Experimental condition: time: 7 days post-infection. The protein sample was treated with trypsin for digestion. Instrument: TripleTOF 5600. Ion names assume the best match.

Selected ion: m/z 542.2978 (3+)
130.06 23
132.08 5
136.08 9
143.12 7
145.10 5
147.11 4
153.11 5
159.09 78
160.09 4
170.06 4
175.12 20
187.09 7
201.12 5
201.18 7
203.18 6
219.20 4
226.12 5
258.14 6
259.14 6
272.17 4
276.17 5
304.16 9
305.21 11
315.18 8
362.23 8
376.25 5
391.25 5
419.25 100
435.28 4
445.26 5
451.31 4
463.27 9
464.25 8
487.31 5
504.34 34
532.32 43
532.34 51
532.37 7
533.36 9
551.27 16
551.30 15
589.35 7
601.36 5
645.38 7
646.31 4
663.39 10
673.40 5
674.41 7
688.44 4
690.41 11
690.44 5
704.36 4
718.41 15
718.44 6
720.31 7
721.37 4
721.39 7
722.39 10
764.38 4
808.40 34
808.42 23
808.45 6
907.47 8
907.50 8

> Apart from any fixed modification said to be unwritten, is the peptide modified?
Yes, it is modified: an iTRAQ 8-plex tag on the N-terminus.

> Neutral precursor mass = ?
In daltons, 1623.872, from (m/z − 1.00728) × 3.

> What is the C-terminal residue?
R (arginine).

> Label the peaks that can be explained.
{"159.09": "immonium W", "175.12": "y1", "201.12": "internal LS", "258.14": "internal SGL", "259.14": "y2-NH3", "276.17": "y2", "305.21": "intact tag", "419.25": "b1", "464.25": "y4", "504.34": "a2", "532.34": "b2", "704.36": "y7-NH3", "718.41": "b3", "721.39": "y7", "808.42": "y8", "907.47": "y9"}

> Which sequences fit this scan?
(+304.21)-NLWVSGLSSTTR
Probability correct: 99%

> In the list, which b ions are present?
b1, b2 and b3.